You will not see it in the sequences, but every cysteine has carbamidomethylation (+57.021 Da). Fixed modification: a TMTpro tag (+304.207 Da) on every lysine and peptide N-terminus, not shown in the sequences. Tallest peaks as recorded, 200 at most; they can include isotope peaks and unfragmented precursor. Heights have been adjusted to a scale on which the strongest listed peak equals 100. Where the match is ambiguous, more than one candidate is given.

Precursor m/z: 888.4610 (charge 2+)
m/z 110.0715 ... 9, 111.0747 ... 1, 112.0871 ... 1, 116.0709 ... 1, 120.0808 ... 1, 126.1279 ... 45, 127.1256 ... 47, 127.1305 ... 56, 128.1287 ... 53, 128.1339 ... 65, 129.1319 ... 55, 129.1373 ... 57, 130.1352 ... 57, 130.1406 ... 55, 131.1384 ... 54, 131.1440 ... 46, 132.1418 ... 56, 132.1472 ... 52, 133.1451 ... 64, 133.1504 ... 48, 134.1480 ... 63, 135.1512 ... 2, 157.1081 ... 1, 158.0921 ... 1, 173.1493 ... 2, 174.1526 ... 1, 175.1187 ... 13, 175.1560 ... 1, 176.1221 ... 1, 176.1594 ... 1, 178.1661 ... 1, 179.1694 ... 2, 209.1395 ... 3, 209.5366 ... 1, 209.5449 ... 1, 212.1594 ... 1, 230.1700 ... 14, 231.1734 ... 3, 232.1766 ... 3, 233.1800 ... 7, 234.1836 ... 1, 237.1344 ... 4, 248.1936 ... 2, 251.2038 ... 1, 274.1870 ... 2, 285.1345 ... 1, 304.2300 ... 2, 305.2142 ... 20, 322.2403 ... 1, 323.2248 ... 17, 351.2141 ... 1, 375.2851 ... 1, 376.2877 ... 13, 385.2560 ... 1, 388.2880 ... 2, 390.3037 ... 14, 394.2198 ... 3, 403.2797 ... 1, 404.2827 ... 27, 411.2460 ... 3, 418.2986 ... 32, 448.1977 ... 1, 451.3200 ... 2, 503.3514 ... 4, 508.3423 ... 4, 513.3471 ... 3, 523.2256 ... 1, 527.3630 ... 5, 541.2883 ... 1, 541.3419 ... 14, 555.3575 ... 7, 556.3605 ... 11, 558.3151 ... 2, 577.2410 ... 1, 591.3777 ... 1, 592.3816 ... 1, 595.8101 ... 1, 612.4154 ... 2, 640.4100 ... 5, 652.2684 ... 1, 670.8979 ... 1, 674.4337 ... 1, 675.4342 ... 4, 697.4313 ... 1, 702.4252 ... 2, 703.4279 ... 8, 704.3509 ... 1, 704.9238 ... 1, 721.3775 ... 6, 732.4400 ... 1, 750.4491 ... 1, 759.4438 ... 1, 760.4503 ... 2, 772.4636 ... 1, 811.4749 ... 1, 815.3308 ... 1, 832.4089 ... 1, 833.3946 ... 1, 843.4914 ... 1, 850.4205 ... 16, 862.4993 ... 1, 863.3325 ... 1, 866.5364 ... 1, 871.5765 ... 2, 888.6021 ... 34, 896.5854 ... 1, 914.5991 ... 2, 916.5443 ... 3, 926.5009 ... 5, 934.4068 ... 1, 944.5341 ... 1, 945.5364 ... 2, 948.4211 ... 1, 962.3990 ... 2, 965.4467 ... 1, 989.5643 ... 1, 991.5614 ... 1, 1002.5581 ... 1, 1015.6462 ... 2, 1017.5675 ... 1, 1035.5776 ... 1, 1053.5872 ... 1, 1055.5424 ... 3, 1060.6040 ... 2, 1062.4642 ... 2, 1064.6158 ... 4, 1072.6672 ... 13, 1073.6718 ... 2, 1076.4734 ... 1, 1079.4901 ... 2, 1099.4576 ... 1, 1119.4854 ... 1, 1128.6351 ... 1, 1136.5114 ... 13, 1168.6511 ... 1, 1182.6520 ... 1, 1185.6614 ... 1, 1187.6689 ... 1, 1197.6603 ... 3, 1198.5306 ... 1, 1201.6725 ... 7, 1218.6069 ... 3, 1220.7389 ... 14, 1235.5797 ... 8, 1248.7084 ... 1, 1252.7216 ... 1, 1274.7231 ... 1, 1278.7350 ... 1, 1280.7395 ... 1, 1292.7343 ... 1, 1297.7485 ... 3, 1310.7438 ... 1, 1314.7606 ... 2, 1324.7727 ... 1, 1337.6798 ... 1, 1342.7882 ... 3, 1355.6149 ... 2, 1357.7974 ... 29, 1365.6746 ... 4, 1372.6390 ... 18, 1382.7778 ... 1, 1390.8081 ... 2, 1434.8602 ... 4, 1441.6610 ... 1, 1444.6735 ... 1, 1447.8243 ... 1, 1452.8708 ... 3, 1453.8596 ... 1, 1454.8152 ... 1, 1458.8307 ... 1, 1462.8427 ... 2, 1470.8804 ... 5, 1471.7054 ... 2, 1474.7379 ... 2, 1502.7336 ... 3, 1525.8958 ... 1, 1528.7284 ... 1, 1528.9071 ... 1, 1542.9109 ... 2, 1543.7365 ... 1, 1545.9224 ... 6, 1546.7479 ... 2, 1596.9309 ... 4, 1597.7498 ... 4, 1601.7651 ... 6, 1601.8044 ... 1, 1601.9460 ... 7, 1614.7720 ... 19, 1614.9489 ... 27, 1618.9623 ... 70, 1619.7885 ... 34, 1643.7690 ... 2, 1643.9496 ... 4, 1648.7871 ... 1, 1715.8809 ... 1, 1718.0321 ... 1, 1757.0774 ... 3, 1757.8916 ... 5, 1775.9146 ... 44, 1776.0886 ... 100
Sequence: VHVGNDEYFHVR, 99%
Calculated monoisotopic mass: 1774.9076 Da; Bonds covered: 11 of 11; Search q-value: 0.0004; From protein: Cystatin-B-like (LOC103061292, A0A9F2WHA7); Protein positions: 118-129; Protein's organism: Python bivittatus; Order not fixed by the main ion series: none
Explained peaks: 175.1187 y1, 274.1870 y2, 411.2460 y3, 558.3151 y4, 721.3775 y5, 850.4205 y6, 965.4467 y7, 1079.4901 y8, 1136.5114 y9, 1235.5797 y10, 1372.6390 y11, 404.2827 b1, 541.3419 b2, 640.4100 b3, 697.4313 b4, 811.4749 b5, 926.5009 b6, 1055.5424 b7, 1218.6069 b8, 1365.6746 b9, 1502.7336 b10, 1601.8044 b11, 157.1081 y1-H2O, 158.0921 y1-NH3, 394.2198 y3-NH3, 541.2883 y4-NH3, 704.3509 y5-NH3, 832.4089 y6-H2O, 833.3946 y6-NH3, 948.4211 y7-NH3, 1062.4642 y8-NH3, 1119.4854 y9-NH3, 1355.6149 y11-NH3, 376.2877 a1, 513.3471 a2, 612.4154 a3, 1337.6798 a9, 1474.7379 a10, 1775.9146 prec, 448.1977 internal YFH, 577.2410 internal EYFH, 110.0715 imm(H), 112.0871 imm(R-NH3), 120.0808 imm(F), 305.2142 intact tag, 126.1279 reporter ion, 127.1256 reporter ion, 127.1305 reporter ion, 128.1287 reporter ion, 128.1339 reporter ion, 129.1319 reporter ion, 129.1373 reporter ion, 130.1352 reporter ion, 130.1406 reporter ion, 131.1384 reporter ion, 131.1440 reporter ion, 132.1418 reporter ion, 132.1472 reporter ion, 133.1451 reporter ion, 133.1504 reporter ion, 134.1480 reporter ion, 135.1512 reporter ion, 111.0747 imm(H) isotope, 176.1221 y1 isotope

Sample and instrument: Species of origin: Python bivittatus. Experimental condition: material: heart ventricle tissue; mixed: pooled feeding timepoints (TMT multiplex). The peptides result from digestion with trypsin. Run on Q Exactive HF-X. Processing: isotope clusters collapsed and converted to charge 1; other peaks left as measured.